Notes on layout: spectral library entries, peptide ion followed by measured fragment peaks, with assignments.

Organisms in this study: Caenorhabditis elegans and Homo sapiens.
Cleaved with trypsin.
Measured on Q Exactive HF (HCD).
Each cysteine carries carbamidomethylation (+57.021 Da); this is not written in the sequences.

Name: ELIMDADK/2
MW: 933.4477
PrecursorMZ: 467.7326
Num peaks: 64
69.071 2
70.066 6
72.081 10
74.061 3
84.045 6 E-18 immonium
84.081 11 K-17 immonium
86.097 100 L/I immonium
101.071 2
102.055 9 a1
104.053 8 M immonium
110.072 6
120.081 6
128.071 2
129.066 3
129.102 13 y1-18
130.086 8 y1-17
133.076 4
136.076 9
141.066 4
147.113 22 y1
159.076 4 internal DA-28
164.040 4
165.048 3
169.096 2
169.133 3
173.091 2
175.119 5
181.043 3
187.071 4 internal DA
197.038 3
197.128 23
199.181 3
201.123 4
205.079 10
213.033 9
215.116 2
215.139 35 a2
217.137 7
220.065 4
221.074 3
225.123 6 b2-18
237.069 3
243.135 9 b2
244.130 3 y2-18
247.074 5 internal MD
253.062 2
255.079 23
262.139 14 y2
285.034 3
287.173 2
302.099 3 internal DAD
302.723 2
310.211 3
318.111 3 internal MDA
333.176 19 y3
338.207 5 b3-18
360.157 3 internal IMD
373.117 3
433.138 4 internal MDAD
436.222 4
448.203 24 y4
486.203 3
579.244 32 y5
692.327 13 y6
Posterior probability: 99%

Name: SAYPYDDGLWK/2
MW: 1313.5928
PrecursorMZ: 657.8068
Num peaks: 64
91.055 2
101.071 4
102.056 2
110.072 5
115.087 1
119.049 2
120.081 7
129.103 7 y1-18
130.065 2
130.087 5 y1-17
131.082 9 a2
136.076 100 Y immonium
143.118 3 internal GL-28
147.113 9 y1
157.134 1
159.077 11 b2
159.092 6 W immonium
169.097 1
171.113 3 internal GL
173.129 3
175.119 3
183.149 2
185.091 2
185.165 4
187.145 2
194.081 9
197.129 1
201.123 3
207.114 2
213.087 1
213.160 2
215.139 2
229.118 1
233.129 10 internal YP-28
242.150 1
244.166 2
245.077 1
261.124 4 internal YP
277.118 2
286.140 2 internal DGL
288.082 1 internal DDG
307.166 2
316.163 1 y2-17
322.142 2 b3
333.192 9 y2
376.150 6 internal PYD
401.166 2 internal DDGL
491.176 4 internal PYDD
497.238 16 y8^2+
503.299 7 y4
548.200 3 internal PYDDG
618.327 5 y5
621.315 4
633.289 7
645.337 2
661.283 4 internal PYDDGL
733.353 8 y6
744.403 2
767.418 3
819.369 3
847.365 2
896.416 10 y7
993.469 17 y8
1101.560 2
Posterior probability: 99%

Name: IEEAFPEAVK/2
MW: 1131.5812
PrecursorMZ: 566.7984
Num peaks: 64
84.045 7 E-18 immonium
84.081 9 K-17 immonium
86.097 100 L/I immonium
101.071 6
102.056 8 E immonium
110.072 12
120.081 24 F immonium
129.103 14 y1-18
130.087 9 y1-17
136.076 42
147.113 17 y1
152.071 15
157.134 4
159.113 14
171.113 4
171.149 11
173.129 12
175.119 20
181.097 8
183.113 4
185.129 4
186.123 7
187.108 15
189.104 6
197.092 4
199.146 6
199.181 33
200.140 3
201.123 8
213.087 4
215.139 22 a2
217.098 3
227.103 5
227.175 13
228.134 4
243.134 14 b2
246.155 4
246.182 6 y2
258.145 11
271.140 6
282.181 3
298.141 11 internal PEA
317.218 3 y3
397.209 5 internal PEAV
543.314 18 y5
619.325 3
678.343 3
689.359 4
690.368 8
727.386 6
728.391 8
733.368 8
760.390 3
761.403 12
791.380 4
792.393 4
832.432 4
840.481 6
841.471 13
890.465 9 y8
905.476 6
933.484 7
945.515 4
1019.503 4 y9
Posterior probability: 99%